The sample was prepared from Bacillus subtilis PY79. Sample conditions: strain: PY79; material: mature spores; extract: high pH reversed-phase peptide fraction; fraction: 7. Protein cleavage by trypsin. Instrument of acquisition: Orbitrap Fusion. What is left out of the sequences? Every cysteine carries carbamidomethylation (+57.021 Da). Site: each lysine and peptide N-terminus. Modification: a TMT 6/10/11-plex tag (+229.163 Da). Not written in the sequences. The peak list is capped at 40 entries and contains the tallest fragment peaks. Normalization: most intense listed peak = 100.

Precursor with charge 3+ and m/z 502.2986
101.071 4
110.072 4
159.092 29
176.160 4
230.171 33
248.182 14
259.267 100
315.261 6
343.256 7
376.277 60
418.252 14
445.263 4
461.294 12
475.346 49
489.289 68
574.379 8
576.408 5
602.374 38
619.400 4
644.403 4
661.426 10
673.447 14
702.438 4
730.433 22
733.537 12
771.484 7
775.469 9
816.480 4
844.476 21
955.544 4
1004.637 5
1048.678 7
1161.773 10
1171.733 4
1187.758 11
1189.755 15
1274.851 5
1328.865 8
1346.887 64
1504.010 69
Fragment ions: 376.277 is y1, 475.346 is y2, 661.426 is y3, 775.469 is y4, 418.252 is b2, 489.289 is b3, 602.374 is b4, 730.433 is b5, 844.476 is b6, 644.403 is y3-NH3, 461.294 is a3, 574.379 is a4, 702.438 is a5, 816.480 is a6, 101.071 is imm Q, 159.092 is imm W, 230.171 is tag ion
Best hit: STAIQNWVK 0.99
Modifications: only the fixed ones | Formula: C63[13C]8H115N15[15N]2O18 | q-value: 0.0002 | Protein match: Uncharacterized protein YkrK (ykrK, O31656) | Protein positions: 84-92 | Organism: Bacillus subtilis | Measured neutral mass: 1503.874 Da | Residues whose order the peaks leave open: S1-T2